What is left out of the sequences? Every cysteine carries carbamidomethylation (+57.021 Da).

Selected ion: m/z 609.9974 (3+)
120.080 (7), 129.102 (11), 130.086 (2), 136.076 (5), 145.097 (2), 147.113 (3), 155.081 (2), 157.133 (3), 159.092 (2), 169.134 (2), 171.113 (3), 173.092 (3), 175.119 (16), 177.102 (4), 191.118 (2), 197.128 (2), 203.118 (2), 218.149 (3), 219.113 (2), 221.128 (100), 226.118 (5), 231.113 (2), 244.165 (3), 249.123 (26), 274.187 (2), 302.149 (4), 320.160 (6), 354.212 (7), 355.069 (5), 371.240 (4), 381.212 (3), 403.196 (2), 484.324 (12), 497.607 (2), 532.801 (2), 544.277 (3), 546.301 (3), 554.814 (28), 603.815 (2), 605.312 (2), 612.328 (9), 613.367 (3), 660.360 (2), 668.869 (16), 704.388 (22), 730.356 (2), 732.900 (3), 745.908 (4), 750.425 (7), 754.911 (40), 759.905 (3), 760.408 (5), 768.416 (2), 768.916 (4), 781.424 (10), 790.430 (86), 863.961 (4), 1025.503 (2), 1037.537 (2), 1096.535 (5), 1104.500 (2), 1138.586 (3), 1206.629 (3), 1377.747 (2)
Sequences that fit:
* TFATALDTTRHELPVR (very high, 99%)
Monoisotopic mass: 1826.9639 Da | Share of listed intensity explained: 82% | Bond coverage: 13 of 15 | Source protein: HAUS augmin-like complex subunit 8 (HAUS8, Q9BT25) | Residues the ladder does not order: T8-R10
Fragment ions:
- 120.08: immonium F
- 145.10: int(AT-CO)
- 155.08: int(AT-H2O)
- 169.13: int(PV-CO)
- 173.09: int(AT)
- 175.12: y1
- 191.12: int(FA-CO)
- 197.13: int(PV)
- 219.11: int(FA)
- 221.13: a2
- 231.11: b2-H2O
- 249.12: b2
- 274.19: y2
- 302.15: b3-H2O
- 320.16: b3
- 354.21: y3-NH3
- 371.24: y3
- 403.20: b4-H2O
- 484.32: y4
- 546.30: y9-NH3^2
- 554.81: y9^2
- 603.82: y10-NH3^2
- 612.33: y10^2
- 613.37: y5
- 660.36: y11-NH3^2
- 668.87: y11^2
- 704.39: y12^2
- 745.91: y13-H2O^2
- 750.43: y6
- 754.91: y13^2
- 781.42: y14-H2O^2
- 790.43: y14^2
- 863.96: y15^2
- 1206.63: y10-NH3

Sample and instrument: Sample species: Homo sapiens. The digesting enzyme was trypsin. For these spectra the fragmentation method was HCD.